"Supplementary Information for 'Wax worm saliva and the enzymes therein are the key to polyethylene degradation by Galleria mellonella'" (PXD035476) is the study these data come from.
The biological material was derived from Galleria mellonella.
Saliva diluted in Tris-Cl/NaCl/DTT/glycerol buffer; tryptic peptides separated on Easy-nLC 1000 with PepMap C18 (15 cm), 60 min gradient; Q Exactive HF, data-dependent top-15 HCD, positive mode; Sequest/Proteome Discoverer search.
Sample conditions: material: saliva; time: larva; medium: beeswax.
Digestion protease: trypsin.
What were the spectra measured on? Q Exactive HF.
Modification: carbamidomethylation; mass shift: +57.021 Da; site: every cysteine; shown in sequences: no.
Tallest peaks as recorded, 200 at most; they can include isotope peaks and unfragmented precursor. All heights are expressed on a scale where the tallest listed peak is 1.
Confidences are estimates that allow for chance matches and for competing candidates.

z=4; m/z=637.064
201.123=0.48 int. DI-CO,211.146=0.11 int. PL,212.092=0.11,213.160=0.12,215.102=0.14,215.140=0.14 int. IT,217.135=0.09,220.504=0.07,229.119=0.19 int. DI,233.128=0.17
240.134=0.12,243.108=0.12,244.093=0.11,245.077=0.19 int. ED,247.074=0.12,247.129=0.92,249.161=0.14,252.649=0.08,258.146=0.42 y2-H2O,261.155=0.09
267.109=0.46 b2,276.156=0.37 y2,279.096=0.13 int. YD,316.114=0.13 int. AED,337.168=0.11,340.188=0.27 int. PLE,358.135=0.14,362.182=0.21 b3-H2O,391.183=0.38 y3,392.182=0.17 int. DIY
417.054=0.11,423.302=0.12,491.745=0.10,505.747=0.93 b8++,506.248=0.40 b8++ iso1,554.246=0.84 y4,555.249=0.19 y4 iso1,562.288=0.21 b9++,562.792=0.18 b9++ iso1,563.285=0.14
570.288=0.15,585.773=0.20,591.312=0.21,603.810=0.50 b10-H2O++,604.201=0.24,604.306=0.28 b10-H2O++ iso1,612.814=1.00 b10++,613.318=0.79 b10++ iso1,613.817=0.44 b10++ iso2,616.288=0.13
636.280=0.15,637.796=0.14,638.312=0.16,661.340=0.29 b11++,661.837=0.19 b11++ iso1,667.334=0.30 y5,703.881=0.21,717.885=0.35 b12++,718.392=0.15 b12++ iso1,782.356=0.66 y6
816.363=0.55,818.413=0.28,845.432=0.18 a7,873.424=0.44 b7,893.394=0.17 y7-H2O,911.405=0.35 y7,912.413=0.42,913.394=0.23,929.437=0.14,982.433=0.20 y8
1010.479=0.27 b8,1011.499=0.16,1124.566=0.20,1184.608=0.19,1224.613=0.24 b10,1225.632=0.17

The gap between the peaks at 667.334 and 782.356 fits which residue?
The gap amounts to 115.022; the matching residue is aspartate (D) at residue mass 115.027.

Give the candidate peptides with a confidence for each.
HELAQFFHITPLEAEDIYDEK
Assignment confidence: almost certain
Not ruled out: n/a

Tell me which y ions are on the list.
y2, y3, y4, y5, y6, y7 and y8.